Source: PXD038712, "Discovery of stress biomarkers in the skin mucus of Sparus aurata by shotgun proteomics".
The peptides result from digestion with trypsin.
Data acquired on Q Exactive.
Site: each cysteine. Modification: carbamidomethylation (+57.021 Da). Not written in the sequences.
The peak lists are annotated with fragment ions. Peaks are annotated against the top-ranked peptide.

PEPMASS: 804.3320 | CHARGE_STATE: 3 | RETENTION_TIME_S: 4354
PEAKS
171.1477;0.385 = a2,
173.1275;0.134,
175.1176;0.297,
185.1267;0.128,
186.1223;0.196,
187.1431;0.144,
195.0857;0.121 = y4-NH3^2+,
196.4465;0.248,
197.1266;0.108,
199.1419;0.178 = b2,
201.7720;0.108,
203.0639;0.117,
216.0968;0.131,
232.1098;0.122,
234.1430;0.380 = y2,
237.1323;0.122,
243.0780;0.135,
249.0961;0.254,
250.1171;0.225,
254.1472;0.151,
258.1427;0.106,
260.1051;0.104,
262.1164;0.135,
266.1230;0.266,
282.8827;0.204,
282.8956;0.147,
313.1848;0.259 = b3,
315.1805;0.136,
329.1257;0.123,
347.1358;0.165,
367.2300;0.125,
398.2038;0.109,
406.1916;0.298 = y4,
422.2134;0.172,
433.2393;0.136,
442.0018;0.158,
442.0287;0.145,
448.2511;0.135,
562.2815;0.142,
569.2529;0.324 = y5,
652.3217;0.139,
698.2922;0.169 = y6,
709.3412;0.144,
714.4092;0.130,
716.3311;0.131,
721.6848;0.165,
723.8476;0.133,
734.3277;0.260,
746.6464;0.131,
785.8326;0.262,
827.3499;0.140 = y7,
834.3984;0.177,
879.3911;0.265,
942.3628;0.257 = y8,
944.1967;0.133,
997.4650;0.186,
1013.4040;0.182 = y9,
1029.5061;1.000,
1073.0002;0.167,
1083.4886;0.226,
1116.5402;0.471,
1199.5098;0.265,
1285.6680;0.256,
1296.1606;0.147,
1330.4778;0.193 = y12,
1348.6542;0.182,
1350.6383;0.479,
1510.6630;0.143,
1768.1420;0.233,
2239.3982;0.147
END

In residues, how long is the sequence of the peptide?
21 residues in total.

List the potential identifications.
VVNYSQFNESDDADEEYGDSK (firm, 99%)